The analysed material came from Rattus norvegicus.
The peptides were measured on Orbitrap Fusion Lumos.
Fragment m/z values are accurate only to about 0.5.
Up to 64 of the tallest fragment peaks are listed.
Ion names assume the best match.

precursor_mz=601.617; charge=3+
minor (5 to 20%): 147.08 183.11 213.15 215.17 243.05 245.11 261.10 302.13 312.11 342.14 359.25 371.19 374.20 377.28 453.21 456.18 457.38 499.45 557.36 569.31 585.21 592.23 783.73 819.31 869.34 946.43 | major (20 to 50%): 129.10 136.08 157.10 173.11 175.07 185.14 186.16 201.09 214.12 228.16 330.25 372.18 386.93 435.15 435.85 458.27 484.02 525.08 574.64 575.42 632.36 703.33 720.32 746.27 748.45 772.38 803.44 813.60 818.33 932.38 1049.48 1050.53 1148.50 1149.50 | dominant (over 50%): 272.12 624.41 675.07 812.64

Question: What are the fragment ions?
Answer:
m/z 129.10: a2
m/z 157.10: b2
m/z 175.07: y1
m/z 228.16: b3
m/z 374.20: y3
m/z 458.27: b5-H3PO4
m/z 525.08: y9++
m/z 557.36: b6-H3PO4
m/z 569.31: p-H3PO4+++
m/z 574.64: y10++
m/z 624.41: y11++
m/z 632.36: y5
m/z 703.33: y6
m/z 803.44: y15-H3PO4++
m/z 818.33: y7
m/z 819.31: y7 13C
m/z 946.43: y8
m/z 1049.48: y9
m/z 1050.53: y9 13C
m/z 1148.50: y10
m/z 1149.50: y10 13C

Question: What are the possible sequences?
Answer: VGAFT(ph)VVCKDAEEAKR (confidence 90%)

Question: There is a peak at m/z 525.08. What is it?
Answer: Peak m/z 525.08 -> y9++: the last 9 residues (CKDAEEAKR), charge 2+.

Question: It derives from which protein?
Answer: Aspartate aminotransferase, mitochondrial (Got2, P00507), residues 288 to 303.

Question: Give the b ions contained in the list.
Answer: b2 and b3.